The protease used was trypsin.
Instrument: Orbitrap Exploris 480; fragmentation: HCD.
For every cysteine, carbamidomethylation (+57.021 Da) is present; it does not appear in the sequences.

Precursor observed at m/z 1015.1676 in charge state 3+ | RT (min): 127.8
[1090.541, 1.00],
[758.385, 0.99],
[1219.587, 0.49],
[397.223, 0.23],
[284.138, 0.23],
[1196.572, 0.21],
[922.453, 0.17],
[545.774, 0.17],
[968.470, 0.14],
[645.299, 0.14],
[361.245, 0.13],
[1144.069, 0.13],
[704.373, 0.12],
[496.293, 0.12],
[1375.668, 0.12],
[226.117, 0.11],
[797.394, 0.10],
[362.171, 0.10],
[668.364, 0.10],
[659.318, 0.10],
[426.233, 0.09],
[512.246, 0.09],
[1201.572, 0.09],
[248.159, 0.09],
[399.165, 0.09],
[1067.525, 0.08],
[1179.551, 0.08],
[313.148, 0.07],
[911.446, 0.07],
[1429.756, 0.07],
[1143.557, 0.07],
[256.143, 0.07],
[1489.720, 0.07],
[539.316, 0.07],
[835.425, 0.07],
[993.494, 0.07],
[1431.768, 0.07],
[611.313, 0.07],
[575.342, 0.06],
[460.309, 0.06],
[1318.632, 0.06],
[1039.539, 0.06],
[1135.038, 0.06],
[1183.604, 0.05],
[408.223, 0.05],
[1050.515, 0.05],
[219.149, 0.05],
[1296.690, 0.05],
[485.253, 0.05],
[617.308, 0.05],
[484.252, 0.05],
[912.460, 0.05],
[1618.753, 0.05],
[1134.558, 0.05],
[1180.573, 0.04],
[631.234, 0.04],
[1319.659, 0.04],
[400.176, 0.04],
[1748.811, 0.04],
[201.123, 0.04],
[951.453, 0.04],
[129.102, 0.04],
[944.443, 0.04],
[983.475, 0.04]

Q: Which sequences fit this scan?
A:
  VFDPWLPQSILEENGVEPASMEDVLTK [99%]

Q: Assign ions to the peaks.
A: 129.10 (y1-H2O), 201.12 (SI internal), 219.15 (a2), 226.12 (PQ internal), 248.16 (y2), 256.14 (PW-CO internal), 284.14 (PW internal), 313.15 (PQS internal), 361.25 (y3), 362.17 (b3), 397.22 (PWL internal), 399.17 (DPW internal), 426.23 (LPQS internal), 460.31 (y4), 512.25 (DPWL internal), 539.32 (PQSIL internal), 545.77 (y10++), 575.34 (y5), 617.31 (a5), 631.23 (PASMED internal), 645.30 (b5), 704.37 (y6), 758.39 (b6), 835.43 (y7), 922.45 (y8), 993.49 (y9), 1090.54 (y10), 1134.56 (y21-H2O++), 1135.04 (y21-NH3++), 1143.56 (y21++), 1183.60 (b10), 1201.57 (y11-H2O), 1219.59 (y11), 1296.69 (b11), 1318.63 (y12), 1375.67 (y13), 1489.72 (y14), 1618.75 (y15)

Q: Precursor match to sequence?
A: The mass error is -2.8 ppm, as the calculated m/z is 1015.1705.

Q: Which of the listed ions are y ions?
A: y2, y3, y4, y5, y6, y7, y8, y9, y10, y11, y12, y13, y14, y15 and y21.

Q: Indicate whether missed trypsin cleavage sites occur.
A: It has none.